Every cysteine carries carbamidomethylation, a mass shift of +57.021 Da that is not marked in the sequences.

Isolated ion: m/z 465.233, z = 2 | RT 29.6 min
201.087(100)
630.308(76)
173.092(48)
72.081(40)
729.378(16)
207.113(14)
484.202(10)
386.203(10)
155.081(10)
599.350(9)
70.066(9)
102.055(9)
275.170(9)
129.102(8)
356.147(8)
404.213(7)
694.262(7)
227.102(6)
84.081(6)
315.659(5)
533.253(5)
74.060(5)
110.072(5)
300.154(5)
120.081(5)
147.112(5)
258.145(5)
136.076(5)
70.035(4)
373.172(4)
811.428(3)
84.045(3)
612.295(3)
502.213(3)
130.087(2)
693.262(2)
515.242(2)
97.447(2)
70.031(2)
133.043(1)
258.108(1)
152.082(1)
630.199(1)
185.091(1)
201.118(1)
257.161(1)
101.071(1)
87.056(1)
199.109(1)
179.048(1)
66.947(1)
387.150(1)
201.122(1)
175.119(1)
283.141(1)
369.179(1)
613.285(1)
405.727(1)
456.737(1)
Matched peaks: Imm-P (70.066) | Imm-V (72.081) | Imm-E-H2O (84.045) | Imm-K-NH3 (84.081) | Imm-Q (101.071) | Imm-E (102.055) | y1-H2O (129.102) | y1-NH3 (130.087) | y1 (147.112) | a2 (173.092) | int PE-CO (199.109) | b2 (201.087) | int PE (227.102) | y2-H2O (257.161) | int EQ (258.108) | y2-NH3 (258.145) | y2 (275.170) | b3 (300.154) | y5^2 (315.659) | int PEE (356.147) | y3-H2O (386.203) | int EEQ (387.150) | y3 (404.213) | int PEEQ (484.202) | y4-H2O (515.242) | y4 (533.253) | y5-H2O (612.295) | y5-NH3 (613.285) | y5 (630.308) | y6 (729.378)
Possible peptides:
- AEVPEEQK, 99%
Modifications: none | Chemical formula: C39H64N10O16 | Calculated mass: 928.4502 Da | Share of listed intensity explained: 81% | Bond coverage: 6 of 7 | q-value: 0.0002 | Taxon: Mus musculus | Precursor neutral mass: 928.451 Da | Order taken from the database: A1-E2

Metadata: Biological source: Mus musculus. Conditions of this sample: material: whole brain lysate immunoprecipitate; treatment: control IgG IP; extract: gel plug in-gel tryptic digest. The digestion used trypsin. Spectra were acquired by HCD fragmentation; the instrument was Q Exactive Plus.